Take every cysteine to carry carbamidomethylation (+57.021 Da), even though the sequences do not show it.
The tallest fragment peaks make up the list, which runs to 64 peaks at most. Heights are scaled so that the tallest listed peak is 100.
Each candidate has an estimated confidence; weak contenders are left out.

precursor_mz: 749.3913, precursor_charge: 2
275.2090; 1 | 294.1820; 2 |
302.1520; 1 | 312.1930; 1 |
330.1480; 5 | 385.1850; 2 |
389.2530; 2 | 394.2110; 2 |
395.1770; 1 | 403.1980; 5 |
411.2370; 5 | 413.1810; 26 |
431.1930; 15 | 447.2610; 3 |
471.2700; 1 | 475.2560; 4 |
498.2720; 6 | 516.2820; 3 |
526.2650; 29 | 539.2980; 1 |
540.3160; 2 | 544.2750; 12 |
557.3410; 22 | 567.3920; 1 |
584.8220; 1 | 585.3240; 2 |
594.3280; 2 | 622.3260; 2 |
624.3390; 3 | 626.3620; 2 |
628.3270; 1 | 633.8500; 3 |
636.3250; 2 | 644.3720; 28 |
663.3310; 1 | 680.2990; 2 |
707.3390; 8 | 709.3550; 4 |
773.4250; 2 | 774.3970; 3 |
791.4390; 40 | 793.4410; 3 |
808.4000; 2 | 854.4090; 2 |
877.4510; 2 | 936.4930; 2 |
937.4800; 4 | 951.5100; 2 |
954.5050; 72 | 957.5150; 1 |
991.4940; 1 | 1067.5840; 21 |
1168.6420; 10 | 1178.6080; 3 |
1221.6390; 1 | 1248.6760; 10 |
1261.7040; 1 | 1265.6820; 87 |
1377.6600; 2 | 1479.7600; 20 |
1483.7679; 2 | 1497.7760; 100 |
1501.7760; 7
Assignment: [Formyl]-GFPTIYFSPANKK - 0.90
Modified residues: formylation on the N-terminus; Elemental formula: C72H104N16O19; Calculated monoisotopic mass: 1496.7664 Da; Error: +1.1 ppm; Matched intensity: 87%; Backbone bonds with an ion: 9 of 12; Protein match: Protein disulfide-isomerase A3 (Pdia3, P27773); Location: 449-461; Species: Mus musculus; Neutral mass: 1496.768 Da
Ion assignments:
y2: 275.2090
internal-PTI-H2O: 294.1820
a3: 302.1520
internal-PTI: 312.1930
b3: 330.1480
y3: 389.2530
a4: 403.1980
internal-PANK: 411.2370
b4-H2O: 413.1810
b4: 431.1930
internal-PTIY: 475.2560
a5: 516.2820
b5-H2O: 526.2650
y5-NH3: 540.3160
b5: 544.2750
y5: 557.3410
y10++: 584.8220
internal-PTIYF: 622.3260
y11-H2O++: 624.3390
y6-H2O: 626.3620
y6: 644.3720
b6: 707.3390
internal-PTIYFS: 709.3550
y7-H2O: 773.4250
y7: 791.4390
b7: 854.4090
y8-H2O: 936.4930
y8-NH3: 937.4800
y8: 954.5050
y9: 1067.5840
y10: 1168.6420
y11-NH3: 1248.6760
y11: 1265.6820
parent: 1497.7760

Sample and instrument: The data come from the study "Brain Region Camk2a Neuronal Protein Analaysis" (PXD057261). Sample: Mus musculus. Conditions of this sample: extract: BONCAT-labelled protein enrichment (DBCO beads). The enzyme used for digestion was trypsin. Spectra from timsTOF Pro.